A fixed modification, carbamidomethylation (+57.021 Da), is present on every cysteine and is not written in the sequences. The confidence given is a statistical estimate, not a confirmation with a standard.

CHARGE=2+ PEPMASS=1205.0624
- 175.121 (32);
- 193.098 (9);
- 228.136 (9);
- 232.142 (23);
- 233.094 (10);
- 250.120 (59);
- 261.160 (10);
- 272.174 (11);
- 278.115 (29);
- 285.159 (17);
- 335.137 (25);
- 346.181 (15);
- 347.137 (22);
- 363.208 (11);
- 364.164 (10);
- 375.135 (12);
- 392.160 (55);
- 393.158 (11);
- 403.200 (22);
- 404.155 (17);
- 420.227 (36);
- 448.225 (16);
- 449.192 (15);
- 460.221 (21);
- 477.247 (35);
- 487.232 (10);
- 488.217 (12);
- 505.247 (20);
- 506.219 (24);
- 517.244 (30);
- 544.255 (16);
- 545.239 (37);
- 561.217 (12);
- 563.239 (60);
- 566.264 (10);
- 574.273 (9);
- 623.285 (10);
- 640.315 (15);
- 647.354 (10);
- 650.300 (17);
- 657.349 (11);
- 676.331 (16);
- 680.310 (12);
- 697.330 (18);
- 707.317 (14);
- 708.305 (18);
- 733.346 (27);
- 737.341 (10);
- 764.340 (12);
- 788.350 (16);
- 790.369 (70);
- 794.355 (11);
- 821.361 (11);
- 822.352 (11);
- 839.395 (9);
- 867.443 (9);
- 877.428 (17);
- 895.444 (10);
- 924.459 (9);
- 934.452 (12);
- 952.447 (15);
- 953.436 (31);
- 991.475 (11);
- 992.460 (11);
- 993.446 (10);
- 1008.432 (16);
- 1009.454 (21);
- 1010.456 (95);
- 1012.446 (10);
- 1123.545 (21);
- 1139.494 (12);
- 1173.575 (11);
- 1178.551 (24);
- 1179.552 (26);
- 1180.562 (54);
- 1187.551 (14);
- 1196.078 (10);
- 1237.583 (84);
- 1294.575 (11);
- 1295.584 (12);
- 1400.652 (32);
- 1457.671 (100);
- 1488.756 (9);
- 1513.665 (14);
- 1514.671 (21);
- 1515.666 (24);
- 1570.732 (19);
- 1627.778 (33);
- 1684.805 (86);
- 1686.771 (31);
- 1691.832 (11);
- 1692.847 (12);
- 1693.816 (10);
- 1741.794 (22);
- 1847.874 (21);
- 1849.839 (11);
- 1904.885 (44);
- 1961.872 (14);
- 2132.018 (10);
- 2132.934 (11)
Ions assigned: nothing assigned
Candidate peptides: no peptide assigned
Measured neutral mass: 2408.110 Da

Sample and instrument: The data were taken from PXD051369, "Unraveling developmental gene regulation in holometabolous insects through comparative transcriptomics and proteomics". Sample: Bombyx mori. Experimental condition: material: whole animal; time: egg, freshly laid (white); stage: egg. Proteolysis: trypsin. The instrument was Orbitrap Exploris 480, and the fragmentation method was HCD.